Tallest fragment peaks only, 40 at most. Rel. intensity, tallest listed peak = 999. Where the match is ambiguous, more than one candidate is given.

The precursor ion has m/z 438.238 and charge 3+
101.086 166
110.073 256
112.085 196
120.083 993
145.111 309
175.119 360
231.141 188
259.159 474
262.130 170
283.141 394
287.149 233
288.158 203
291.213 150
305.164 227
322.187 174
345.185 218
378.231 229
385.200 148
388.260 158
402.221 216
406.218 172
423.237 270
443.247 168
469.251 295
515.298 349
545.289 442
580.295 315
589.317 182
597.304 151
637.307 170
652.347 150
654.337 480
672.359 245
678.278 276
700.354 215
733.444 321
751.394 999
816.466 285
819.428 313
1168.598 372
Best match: (+144.10)-NFRPGQFFR (almost certain)
Modifications: an iTRAQ 4-plex tag on the N-terminus
Share of listed intensity explained: 46%
Bonds covered: 7 of 8
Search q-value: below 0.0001
Residues the ladder does not order: N1-F2
Fragment matches:
ion	m/z
imm(F)	120.083
y1	175.119
int PGQ	283.141
y2-NH3	305.164
y2	322.187
a2	378.231
b2	406.218
y3	469.251
b3-NH3	545.289
y4-NH3	580.295
y4	597.304
y5-NH3	637.307
y5	654.337
y6	751.394

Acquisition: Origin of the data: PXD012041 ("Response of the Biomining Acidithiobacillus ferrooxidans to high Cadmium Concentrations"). The sample material stems from Acidithiobacillus ferrooxidans ATCC 53993. The study asks how the biomining acidophile Acidithiobacillus ferrooxidans ATCC 53993 copes with high cadmium concentrations. Cells grown without cadmium, cells adapted to 100 mM CdSO4 and cells given a 60 min shock in 75 mM CdSO4 were compared by iTRAQ 4-plex quantitative proteomics. The three labelled samples were pooled into one mix, which was injected three times as technical replicates. Experimental condition: strain: ATCC 53993; material: cells; itraq mix: control (114), adapted to 100 mM CdSO4 (115), 60 min shock in 75 mM CdSO4 (116). The peptides come from proteins digested with trypsin. Data were collected on TripleTOF 5600.